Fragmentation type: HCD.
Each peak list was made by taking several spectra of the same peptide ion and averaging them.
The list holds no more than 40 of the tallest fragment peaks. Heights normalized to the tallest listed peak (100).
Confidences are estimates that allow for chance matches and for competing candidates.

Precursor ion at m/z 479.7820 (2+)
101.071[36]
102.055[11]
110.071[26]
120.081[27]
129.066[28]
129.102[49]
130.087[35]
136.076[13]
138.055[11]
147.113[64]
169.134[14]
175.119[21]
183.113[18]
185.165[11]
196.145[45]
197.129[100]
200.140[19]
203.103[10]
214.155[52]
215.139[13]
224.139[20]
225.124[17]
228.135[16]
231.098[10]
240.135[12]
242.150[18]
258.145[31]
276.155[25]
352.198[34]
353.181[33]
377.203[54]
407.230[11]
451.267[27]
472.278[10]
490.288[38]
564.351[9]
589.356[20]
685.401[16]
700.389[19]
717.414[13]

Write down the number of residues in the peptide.
It contains 8 residues.

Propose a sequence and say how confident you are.
- QIQVLTEK - 99%

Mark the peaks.
197.129	int. LT-H2O
147.113	y1
377.203	y3
214.155	a2
129.102	y1-H2O
490.288	y4
101.071	a1
130.087	y1-NH3
352.198	b3-H2O
353.181	b3-NH3
258.145	y2-H2O
451.267	b4-H2O
276.155	y2
224.139	b2-H2O
589.356	y5
700.389	y6-NH3
200.140	int. QV-CO
242.150	b2
225.124	b2-NH3
228.135	int. QV
717.414	y6
215.139	int. LT
102.055	Imm-E
472.278	y4-H2O
203.103	int. TE-CO
231.098	int. TE
564.351	b5-H2O

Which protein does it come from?
Protein FlxA (flxA, P77609), residues 31 to 38.

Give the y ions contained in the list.
y1, y2, y3, y4, y5 and y6.

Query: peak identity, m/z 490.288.
The signal at m/z 490.288 is annotated y4: the last 4 residues (LTEK), charge 1+.

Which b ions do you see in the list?
b2.